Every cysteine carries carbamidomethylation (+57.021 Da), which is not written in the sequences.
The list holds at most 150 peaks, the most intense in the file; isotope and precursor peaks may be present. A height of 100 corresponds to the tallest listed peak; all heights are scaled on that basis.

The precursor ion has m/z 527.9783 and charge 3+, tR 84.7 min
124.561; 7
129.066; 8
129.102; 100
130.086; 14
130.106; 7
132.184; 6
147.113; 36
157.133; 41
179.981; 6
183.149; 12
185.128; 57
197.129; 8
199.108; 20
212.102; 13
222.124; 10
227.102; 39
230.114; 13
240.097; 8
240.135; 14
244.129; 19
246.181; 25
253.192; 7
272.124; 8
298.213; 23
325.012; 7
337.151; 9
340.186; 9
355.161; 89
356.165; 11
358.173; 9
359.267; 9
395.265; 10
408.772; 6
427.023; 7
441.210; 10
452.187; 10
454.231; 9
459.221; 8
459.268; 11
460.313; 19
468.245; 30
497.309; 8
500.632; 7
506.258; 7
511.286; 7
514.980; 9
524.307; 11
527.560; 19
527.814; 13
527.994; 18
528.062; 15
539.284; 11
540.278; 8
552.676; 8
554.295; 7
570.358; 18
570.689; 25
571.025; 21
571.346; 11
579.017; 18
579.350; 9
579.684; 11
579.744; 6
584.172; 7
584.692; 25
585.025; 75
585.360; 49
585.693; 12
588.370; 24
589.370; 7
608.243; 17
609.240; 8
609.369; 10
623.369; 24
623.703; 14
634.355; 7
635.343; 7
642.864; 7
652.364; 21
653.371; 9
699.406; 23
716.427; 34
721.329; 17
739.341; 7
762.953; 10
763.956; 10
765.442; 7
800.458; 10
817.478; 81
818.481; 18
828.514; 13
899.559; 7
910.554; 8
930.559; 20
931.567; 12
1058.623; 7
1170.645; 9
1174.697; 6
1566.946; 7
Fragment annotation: 147.113 y1; 246.181 y2; 359.267 y3; 460.313 y4; 588.370 y5; 716.427 y6; 817.478 y7; 930.559 y8; 1058.623 y9; 642.864 y11(2+); 699.406 y12(2+); 185.128 b2; 298.213 b3; 395.265 b4; 524.307 b5; 652.364 b6; 765.442 b7; 129.102 y1-18; 130.086 y1-17; 570.358 y5-18; 571.346 y5-17; 800.458 y7-17; 1170.645 y10-17; 634.355 b6-18; 635.343 b6-17; 157.133 a2; 337.151 PEQ-18 internal; 340.186 LPE internal; 355.161 PEQ internal; 358.173 TQQ internal; 459.221 TQQT internal; 468.245 LPEQ internal; 130.106 y1-18 13C; 356.165 PEQ internal 13C; 589.370 y5 13C; 653.371 b6 13C; 818.481 y7 13C; 931.567 y8 13C
Sequence: LALPEQITQQTIVK [0.99]
PTMs: none
Molecular formula: C71H124N18O22
Monoisotopic mass: 1580.9138 Da
Backbone bonds with an ion: 12 of 13
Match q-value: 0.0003
Protein match: Protein PRRC2C-like (LOC113493000, A0A7E5VE28)
Protein positions: 921-934
Measured neutral mass: 1580.913 Da
Residues whose order the peaks leave open: L1-A2

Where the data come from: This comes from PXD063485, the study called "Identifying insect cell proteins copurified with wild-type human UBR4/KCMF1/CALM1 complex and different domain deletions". The sample was obtained from Trichoplusia ni. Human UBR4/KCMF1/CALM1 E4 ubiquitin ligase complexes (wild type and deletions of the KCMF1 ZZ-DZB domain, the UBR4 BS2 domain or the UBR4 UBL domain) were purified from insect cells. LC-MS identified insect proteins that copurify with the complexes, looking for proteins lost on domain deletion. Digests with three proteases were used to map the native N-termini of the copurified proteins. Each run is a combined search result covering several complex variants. Recorded for this sample: strain: High Five cells; material: purified recombinant human UBR4/KCMF1/CALM1 complex with copurified insect proteins; extract: HisTrap affinity and size-exclusion purification. Digested with trypsin. Acquisition: HCD on Orbitrap Exploris 480.